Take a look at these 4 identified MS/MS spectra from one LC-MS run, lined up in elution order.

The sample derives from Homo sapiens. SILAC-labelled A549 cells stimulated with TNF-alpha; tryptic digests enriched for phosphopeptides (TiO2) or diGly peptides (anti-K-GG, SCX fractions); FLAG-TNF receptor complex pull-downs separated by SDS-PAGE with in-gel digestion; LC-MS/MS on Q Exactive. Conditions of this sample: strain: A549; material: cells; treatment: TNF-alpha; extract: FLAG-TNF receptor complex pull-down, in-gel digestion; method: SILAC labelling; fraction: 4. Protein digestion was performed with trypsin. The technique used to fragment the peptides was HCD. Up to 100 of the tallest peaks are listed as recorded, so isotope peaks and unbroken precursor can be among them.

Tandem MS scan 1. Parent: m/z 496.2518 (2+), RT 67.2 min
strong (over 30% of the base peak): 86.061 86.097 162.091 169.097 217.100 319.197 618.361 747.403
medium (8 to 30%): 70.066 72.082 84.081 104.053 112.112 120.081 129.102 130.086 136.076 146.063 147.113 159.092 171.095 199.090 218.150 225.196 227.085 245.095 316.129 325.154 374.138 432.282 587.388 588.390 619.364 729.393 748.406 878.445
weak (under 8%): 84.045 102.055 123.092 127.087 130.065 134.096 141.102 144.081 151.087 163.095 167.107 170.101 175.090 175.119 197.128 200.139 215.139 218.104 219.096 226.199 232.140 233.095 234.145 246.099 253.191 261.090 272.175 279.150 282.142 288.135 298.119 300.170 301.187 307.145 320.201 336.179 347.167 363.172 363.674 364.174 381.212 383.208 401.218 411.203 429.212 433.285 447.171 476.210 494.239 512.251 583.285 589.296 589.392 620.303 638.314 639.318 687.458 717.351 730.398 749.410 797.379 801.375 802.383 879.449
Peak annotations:
147.113,y1 +K
218.150,y2 +A
319.197,y3 +T
432.282,y4 +I
618.361,y5 +W
747.403,y6 +E
878.445,y7 +M
245.095,b2 +[Acetyl]-AM
374.138,b3 +E
129.102,y1-H2O
130.086,y1-NH3
200.139,y2-H2O
301.187,y3-H2O
729.393,y6-H2O
227.085,b2-H2O
86.061,a1
217.100,a2
197.128,internal IT-H2O
215.139,internal IT
233.095,internal ME-CO
261.090,internal ME
272.175,internal WI-CO
288.135,internal EW-CO
298.119,internal EW-H2O
300.170,internal WI
316.129,internal EW
383.208,internal WIT-H2O
401.218,internal WIT
411.203,internal EWI-H2O
429.212,internal EWI
447.171,internal MEW
84.045,immonium E-H2O
84.081,immonium K-NH3
86.097,immonium L/I
102.055,immonium E
104.053,immonium M
159.092,immonium W
218.104,a2 M+1
246.099,b2 M+1
320.201,y3 M+1
433.285,y4 M+1
619.364,y5 M+1
730.398,y6-H2O M+1
748.406,y6 M+1
749.410,y6 M+2
879.449,y7 M+1
Putative IDs:
  [Acetyl]-AMEWITAK	99%
Cleavages seen: 7 of 7

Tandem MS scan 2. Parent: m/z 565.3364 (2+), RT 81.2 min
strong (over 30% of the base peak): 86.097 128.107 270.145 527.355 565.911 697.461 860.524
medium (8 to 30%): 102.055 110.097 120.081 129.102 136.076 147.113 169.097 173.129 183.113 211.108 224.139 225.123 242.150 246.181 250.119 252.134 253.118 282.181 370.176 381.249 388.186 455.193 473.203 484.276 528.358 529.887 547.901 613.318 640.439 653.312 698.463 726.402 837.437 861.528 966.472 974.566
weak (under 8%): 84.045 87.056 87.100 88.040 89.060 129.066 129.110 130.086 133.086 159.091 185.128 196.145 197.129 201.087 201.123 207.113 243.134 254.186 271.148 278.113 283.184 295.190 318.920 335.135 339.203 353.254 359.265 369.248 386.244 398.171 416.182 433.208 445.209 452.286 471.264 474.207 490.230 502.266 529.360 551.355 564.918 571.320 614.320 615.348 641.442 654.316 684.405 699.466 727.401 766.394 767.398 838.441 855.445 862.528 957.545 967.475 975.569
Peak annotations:
147.113,y1 +K
246.181,y2 +V
359.265,y3 +I
527.355,y5 +PA
640.439,y6 +I
697.461,y7 +G
860.524,y8 +Y
974.566,y9 +N
270.145,b2 +[Acetyl]-LN
433.208,b3 +Y
490.230,b4 +G
129.102,y1-H2O
130.086,y1-NH3
957.545,y9-NH3
252.134,b2-H2O
253.118,b2-NH3
416.182,b3-NH3
473.203,b4-NH3
128.107,a1
242.150,a2
169.097,internal PA
185.128,internal AI
250.119,internal NY-CO
278.113,internal NY
282.181,internal IPA
335.135,internal NYG
339.203,internal GIPA
381.249,internal PAIV
86.097,immonium L/I
87.056,immonium N
136.076,immonium Y
87.100,immonium L/I M+1
129.110,a1 M+1
271.148,b2 M+1
283.184,internal IPA M+1
474.207,b4-NH3 M+1
528.358,y5 M+1
529.360,y5 M+2
641.442,y6 M+1
698.463,y7 M+1
699.466,y7 M+2
861.528,y8 M+1
862.528,y8 M+2
975.569,y9 M+1
Putative IDs:
  [Acetyl]-LNYGIPAIVK	99%
Cleavages seen: 8 of 9

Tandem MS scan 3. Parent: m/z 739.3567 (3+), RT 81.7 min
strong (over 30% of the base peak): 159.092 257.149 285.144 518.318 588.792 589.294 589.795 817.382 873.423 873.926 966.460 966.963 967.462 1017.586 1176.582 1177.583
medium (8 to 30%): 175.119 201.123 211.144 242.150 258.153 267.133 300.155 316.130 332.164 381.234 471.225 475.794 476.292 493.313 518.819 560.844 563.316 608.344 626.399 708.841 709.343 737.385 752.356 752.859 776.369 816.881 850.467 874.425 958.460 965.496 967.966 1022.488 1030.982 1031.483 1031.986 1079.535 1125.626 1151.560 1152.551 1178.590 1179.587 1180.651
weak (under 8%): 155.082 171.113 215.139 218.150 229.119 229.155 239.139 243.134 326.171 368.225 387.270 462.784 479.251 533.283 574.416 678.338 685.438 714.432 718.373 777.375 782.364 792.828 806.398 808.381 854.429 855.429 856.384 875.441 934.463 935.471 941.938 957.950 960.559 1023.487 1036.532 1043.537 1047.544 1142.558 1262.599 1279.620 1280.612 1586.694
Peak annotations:
218.150,y2 +AK
493.313,y4 +FK
608.344,y5 +D
737.385,y6 +E
850.467,y7 +I
965.496,y8 +D
1036.532,y9 +A
1151.560,y10 +D
1279.620,y11 +Q
708.841,y12^2+ +H
752.356,y13^2+ +S
816.881,y14^2+ +E
873.423,y15^2+ +L
966.460,y16^2+ +W
1030.982,y17^2+ +E
285.144,b2 +[Acetyl]-IE
471.225,b3 +W
201.123,y2-NH3
1262.599,y11-NH3
957.950,y16-NH3^2+
267.133,b2-H2O
257.149,a2
215.139,internal LE-CO
229.119,internal DI
243.134,internal LE
300.155,internal ADI
316.130,internal EW
159.092,immonium W
258.153,a2 M+1
709.343,y12^2+ M+1
752.859,y13^2+ M+1
817.382,y14^2+ M+1
873.926,y15^2+ M+1
874.425,y15^2+ M+2
966.963,y16^2+ M+1
967.462,y16^2+ M+2
967.966,y16^2+ M+3
1031.483,y17^2+ M+1
1031.986,y17^2+ M+2
Putative IDs:
  [Acetyl]-IEWLESHQDADIEDFKAK	99%
Cleavages seen: 15 of 17

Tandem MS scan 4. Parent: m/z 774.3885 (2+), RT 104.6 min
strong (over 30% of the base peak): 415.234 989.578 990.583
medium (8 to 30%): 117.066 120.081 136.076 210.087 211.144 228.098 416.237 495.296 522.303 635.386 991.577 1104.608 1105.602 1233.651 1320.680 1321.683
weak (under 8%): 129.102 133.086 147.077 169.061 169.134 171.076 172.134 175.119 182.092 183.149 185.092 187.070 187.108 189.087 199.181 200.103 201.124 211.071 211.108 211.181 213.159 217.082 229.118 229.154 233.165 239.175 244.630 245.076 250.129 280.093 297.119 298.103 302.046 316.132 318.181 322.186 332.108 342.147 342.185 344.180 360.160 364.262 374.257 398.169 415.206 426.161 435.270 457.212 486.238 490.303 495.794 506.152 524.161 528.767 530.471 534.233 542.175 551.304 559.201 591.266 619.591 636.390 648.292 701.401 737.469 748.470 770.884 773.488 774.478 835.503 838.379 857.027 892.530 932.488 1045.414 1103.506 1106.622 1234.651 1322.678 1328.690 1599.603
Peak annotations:
175.119,y1 +R
322.186,y2 +F
435.270,y3 +L
522.303,y4 +S
635.386,y5 +L
748.470,y6 +L
835.503,y7 +S
892.530,y8 +G
989.578,y9 +P
495.296,y9^2+
1104.608,y10 +D
1233.651,y11 +E
1320.680,y12 +S
228.098,b2 +[Acetyl]-GQ
559.201,b5 +SED
210.087,b2-H2O
211.071,b2-NH3
297.119,b3-H2O
298.103,b3-NH3
426.161,b4-H2O
542.175,b5-NH3
200.103,a2
189.087,internal SE-CO
201.124,internal SL
217.082,internal SE
245.076,internal ED
332.108,internal SED
120.081,immonium F
495.794,y9^2+ M+1
636.390,y5 M+1
990.583,y9 M+1
1105.602,y10 M+1
1234.651,y11 M+1
1321.683,y12 M+1
1322.678,y12 M+2
Putative IDs:
  [Acetyl]-GQSEDPGSLLSLFR	99%
Cleavages seen: 12 of 13